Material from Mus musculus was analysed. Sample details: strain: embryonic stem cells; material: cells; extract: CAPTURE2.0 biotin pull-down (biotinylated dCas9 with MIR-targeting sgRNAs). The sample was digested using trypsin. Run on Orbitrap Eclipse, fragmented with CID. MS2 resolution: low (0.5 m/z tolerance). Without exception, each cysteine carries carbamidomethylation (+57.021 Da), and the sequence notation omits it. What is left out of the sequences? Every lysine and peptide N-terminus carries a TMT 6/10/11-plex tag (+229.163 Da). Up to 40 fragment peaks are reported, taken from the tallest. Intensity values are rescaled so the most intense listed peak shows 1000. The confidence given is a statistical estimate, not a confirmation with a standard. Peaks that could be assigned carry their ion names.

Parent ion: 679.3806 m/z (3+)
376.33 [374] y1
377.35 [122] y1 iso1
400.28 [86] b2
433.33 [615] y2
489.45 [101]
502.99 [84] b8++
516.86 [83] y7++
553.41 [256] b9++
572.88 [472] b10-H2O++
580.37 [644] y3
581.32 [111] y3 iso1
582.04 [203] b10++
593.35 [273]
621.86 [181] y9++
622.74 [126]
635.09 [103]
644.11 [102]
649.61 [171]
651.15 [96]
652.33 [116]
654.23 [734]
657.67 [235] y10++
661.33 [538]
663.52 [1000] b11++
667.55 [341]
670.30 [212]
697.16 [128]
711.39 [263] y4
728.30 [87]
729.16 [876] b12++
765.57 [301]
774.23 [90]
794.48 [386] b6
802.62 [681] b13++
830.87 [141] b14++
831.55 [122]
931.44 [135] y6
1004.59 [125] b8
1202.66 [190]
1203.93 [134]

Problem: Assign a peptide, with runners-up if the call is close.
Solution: VAPPEAPITGYMFGK
Assignment confidence: very strong
Competing matches: none in contention

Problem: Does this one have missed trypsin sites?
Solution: It has none.